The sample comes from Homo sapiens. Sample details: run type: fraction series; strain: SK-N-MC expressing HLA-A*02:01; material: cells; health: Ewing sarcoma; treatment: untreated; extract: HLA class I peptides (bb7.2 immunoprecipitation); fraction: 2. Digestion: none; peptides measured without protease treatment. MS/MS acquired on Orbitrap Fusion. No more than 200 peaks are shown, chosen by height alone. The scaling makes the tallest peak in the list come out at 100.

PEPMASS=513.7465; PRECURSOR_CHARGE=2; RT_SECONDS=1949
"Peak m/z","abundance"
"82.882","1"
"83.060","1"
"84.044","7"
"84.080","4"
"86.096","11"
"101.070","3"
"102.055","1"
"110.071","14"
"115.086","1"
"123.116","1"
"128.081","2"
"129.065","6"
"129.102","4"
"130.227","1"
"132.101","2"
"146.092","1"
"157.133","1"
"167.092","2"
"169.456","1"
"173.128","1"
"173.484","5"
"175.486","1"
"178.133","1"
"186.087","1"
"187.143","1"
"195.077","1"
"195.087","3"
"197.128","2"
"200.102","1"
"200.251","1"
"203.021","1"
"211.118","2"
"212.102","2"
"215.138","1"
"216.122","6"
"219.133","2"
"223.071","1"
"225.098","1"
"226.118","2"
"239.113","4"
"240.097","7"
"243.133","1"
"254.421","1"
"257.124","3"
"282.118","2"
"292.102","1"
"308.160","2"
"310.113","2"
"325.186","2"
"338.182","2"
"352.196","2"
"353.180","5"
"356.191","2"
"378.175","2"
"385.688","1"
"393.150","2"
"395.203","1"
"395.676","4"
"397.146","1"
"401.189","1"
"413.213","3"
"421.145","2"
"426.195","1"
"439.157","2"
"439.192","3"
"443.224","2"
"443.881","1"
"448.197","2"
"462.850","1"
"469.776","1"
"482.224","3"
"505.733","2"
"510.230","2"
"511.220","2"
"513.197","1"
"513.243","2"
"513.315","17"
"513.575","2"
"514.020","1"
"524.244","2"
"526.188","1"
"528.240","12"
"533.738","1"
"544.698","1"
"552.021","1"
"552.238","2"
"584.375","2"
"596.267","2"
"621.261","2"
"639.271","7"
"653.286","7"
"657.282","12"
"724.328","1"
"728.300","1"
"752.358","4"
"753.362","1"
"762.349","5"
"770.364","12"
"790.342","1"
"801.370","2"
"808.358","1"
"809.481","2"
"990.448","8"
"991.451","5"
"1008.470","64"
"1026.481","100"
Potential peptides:
- QQLEDGHSL - firm, 99%
Molecular formula: C42H67N13O17
Calculated monoisotopic mass: 1025.4778 Da
Explained intensity: 54%
Cleavages seen: 7 of 8
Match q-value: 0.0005
Protein: Sister chromatid cohesion protein DCC1 (DSCC1, Q9BVC3)
Neutral mass: 1025.478 Da
Peak annotations: 84.044 E-H2O immonium, 86.096 L/I immonium, 101.070 a1+, 102.055 E immonium, 110.071 H immonium, 132.101 y1+, 219.133 y2+, 239.113 b2-H2O+, 240.097 b2-NH3+, 257.124 b2+, 282.118 internal-GHS, 310.113 internal-DGH, 338.182 y3-H2O+, 352.196 b3-H2O+, 353.180 b3-NH3+, 356.191 y3+, 385.688 y7++, 395.203 y4-H2O+, 395.676 b7-H2O++, 397.146 internal-DGHS, 413.213 y4+, 439.157 internal-EDGH, 439.192 b8-H2O++, 448.197 b8++, 482.224 b4-NH3+, 510.230 y5-H2O+, 528.240 y5+, 596.267 b5-H2O+, 639.271 y6-H2O+, 653.286 b6-H2O+, 657.282 y6+, 752.358 y7-H2O+, 753.362 y7-H2O+ iso1, 770.364 y7+, 790.342 b7-H2O+, 808.358 b7+, 1026.481 p+